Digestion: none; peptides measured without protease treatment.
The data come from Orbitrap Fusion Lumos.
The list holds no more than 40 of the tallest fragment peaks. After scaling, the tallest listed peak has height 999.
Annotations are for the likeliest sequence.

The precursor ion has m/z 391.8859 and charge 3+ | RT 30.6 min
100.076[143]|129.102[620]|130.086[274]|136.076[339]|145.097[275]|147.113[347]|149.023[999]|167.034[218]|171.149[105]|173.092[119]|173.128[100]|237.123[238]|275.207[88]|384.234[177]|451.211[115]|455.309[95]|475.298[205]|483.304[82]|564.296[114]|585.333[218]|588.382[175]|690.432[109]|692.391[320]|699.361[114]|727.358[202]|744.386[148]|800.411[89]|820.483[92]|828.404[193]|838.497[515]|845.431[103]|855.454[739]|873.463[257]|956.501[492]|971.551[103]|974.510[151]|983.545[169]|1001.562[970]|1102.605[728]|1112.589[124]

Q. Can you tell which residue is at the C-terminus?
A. Lysine, symbol K.

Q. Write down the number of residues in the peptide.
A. 9 residues in total.

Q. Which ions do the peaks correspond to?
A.
147.113  y1+
275.207  y2+
838.497  y6+
1001.562  y7+
1102.605  y8+
173.092  b2+
129.102  y1-H2O+
130.086  y1-NH3+
690.432  y5-NH3+
145.097  a2+
451.211  int. YMR
564.296  int. YMRI
136.076  imm Y

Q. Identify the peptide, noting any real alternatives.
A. ATYMRIYKK 0.99